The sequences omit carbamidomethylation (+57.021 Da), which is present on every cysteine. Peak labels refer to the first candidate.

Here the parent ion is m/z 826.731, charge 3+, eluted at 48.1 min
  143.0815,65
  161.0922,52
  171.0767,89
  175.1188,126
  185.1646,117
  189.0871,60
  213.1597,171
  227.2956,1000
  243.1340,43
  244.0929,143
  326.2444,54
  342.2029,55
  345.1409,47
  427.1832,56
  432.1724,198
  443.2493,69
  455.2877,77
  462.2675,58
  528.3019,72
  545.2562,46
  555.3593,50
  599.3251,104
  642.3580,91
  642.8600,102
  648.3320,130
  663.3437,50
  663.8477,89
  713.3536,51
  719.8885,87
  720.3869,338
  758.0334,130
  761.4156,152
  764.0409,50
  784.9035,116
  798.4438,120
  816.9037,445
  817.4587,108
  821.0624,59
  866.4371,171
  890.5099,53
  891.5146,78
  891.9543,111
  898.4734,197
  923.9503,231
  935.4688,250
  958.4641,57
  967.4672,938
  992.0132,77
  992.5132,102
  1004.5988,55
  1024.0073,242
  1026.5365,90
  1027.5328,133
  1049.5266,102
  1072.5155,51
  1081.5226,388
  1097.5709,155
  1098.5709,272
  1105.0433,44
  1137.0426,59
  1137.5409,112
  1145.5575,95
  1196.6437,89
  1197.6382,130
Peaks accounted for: 161.09 -> a2, 171.08 -> b2-H2O, 175.12 -> y1, 189.09 -> b2, 345.14 -> internal TQD, 432.17 -> b4, 443.25 -> y7++, 528.30 -> y9++, 545.26 -> b5, 642.36 -> y11++, 642.86 -> y11++ 13C, 764.04 -> y20+++, 784.90 -> y14-CH4SO++, 816.90 -> y14++, 821.06 -> precursor-NH3+++, 866.44 -> y15++, 891.95 -> y16-CH4SO++, 923.95 -> y16++, 935.47 -> y17-CH4SO++, 958.46 -> y17-H2O++, 967.47 -> y17++, 992.01 -> y18-CH4SO++, 992.51 -> y18-CH4SO++ 13C, 1024.01 -> y18++, 1049.53 -> y19-CH4SO++, 1072.52 -> y19-H2O++, 1081.52 -> y19++, 1137.04 -> y20-NH3++, 1137.54 -> y20-NH3++ 13C, 1145.56 -> y20++
Candidate: STQDLSDVSM[Oxidation]DEVGIPLRNTER (0.99)
Elemental formula: C100H168N30O41S | Calculated mass: 2477.1704 Da | Cleavages seen: 11 of 21 | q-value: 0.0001 | Observed mass: 2477.171 Da
Probable co-eluting peptide: LVLEVAQHLGESTVR, 2+, precursor 825.96. Ions: 213.16 -> b2, 326.24 -> b3, 455.29 -> b4, 462.27 -> y4, 648.33 -> y6, 761.42 -> y7, 890.51 -> b8, 898.47 -> y8, 1026.54 -> y9, 1097.57 -> y10, 1196.64 -> y11

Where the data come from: Sample: Homo sapiens. Protein cleavage by trypsin. Spectra were recorded on Orbitrap Exploris 480 using HCD fragmentation.